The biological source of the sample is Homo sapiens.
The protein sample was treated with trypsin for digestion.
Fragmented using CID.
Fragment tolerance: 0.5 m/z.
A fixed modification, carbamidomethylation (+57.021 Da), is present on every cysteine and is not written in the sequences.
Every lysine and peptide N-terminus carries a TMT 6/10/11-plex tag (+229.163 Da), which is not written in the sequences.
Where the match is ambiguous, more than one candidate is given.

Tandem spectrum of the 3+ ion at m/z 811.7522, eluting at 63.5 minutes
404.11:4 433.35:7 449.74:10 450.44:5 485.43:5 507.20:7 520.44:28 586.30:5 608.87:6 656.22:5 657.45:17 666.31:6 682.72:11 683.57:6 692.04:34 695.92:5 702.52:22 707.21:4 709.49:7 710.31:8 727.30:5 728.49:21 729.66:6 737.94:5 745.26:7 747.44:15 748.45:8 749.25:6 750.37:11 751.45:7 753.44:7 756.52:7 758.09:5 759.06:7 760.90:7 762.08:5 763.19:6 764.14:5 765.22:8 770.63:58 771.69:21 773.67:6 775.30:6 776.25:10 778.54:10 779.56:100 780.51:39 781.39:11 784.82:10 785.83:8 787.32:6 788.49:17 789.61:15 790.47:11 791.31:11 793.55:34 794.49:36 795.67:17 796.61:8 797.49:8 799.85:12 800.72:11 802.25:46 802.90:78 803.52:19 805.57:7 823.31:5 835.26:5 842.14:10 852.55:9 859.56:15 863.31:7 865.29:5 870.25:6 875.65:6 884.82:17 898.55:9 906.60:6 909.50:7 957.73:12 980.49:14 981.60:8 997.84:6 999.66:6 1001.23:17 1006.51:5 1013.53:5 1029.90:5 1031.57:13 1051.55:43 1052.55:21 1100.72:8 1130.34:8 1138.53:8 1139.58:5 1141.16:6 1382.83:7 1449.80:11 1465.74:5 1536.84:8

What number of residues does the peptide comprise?
It has 21 residues.

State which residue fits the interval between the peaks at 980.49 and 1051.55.
Here the gap is 71.06, a match for alanine (A) with its residue mass of 71.04.

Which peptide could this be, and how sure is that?
GYSESVGAAPNASDGLAHSGK
Confidence in the match: 0.99
Alternatives: n/a

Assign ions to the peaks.
433.35 [y2], 449.74 [y7²⁺], 520.44 [y3], 586.30 [y10²⁺], 657.45 [y4], 666.31 [b4], 692.04 [y12²⁺], 728.49 [y5], 729.66 [y5 M+1], 753.44 [b5], 763.19 [y14²⁺], 791.31 [y15²⁺], 852.55 [b6], 884.82 [y17²⁺], 898.55 [y7], 909.50 [b7], 957.73 [b18²⁺], 980.49 [b8], 981.60 [b8 M+1], 1001.23 [b19²⁺], 1013.53 [y8], 1051.55 [b9], 1052.55 [b9 M+1], 1100.72 [y9], 1382.83 [y12]